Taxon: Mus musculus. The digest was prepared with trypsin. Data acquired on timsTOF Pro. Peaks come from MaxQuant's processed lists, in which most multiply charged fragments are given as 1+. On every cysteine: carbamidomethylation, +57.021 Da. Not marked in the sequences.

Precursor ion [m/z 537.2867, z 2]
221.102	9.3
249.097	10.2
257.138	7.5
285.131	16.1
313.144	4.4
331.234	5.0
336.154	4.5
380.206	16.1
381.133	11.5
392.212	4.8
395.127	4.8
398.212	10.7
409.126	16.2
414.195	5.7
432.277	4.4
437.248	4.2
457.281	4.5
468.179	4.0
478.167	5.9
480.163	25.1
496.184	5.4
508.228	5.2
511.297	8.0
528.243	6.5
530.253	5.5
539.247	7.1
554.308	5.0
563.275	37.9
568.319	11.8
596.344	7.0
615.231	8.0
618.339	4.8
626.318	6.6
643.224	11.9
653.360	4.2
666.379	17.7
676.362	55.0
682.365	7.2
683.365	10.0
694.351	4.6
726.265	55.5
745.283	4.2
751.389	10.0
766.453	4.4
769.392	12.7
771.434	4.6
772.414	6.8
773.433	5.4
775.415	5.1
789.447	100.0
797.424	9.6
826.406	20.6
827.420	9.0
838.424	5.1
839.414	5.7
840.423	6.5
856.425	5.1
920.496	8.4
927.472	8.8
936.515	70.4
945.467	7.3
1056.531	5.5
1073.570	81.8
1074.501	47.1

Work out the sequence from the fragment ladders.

A neutral mass of 1072.559 Da follows from the precursor at m/z 537.2867 with charge 2+.

y series, C-terminal residue first, counted from water plus a proton (19.018):
y(n) 392.212: +373.194 = a gap, not read here
y(n) 563.275: +171.063 = a gap that could be G + N
y(n) 676.362: +113.087 = L/I
y(n) 789.447: +113.085 = L/I
y(n) 936.515: +147.068 = F
What is left from the last y ion to MH+: 137.05 = H

With a proton (1.007) as the starting point, the b ladder from the N-terminus reads:
b2 285.131: +284.124 = a gap that could be F + H
b3 398.212: +113.081 = L/I
b4 511.297: +113.085 = L/I
b5 568.319: +57.022 = G
b6 682.365: +114.046 = N
b7 769.392: +87.027 = S
b8 856.425: +87.033 = S
b9 927.472: +71.047 = A
Delta (MH+ - H2O - last b): 128.08 = K

The matched peptide reads HFLLGNSSAK and has a calculated mass of 1072.567 Da. Caveat: nothing in these steps tells L from I.

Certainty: confident, 99%
Assigned peaks:
y8	789.447
prec	1073.570
y9	936.515
y7	676.362
y6	563.275
b3-H2O	380.206
b2	285.131
b7	769.392
b5	568.319
b3	398.212
b7-H2O	751.389
b9	927.472
b4	511.297
a2	257.138
b6	682.365
y8-NH3	772.414
b8-NH3	839.414
b8	856.425
b8-H2O	838.424
y4	392.212
y8-H2O	771.434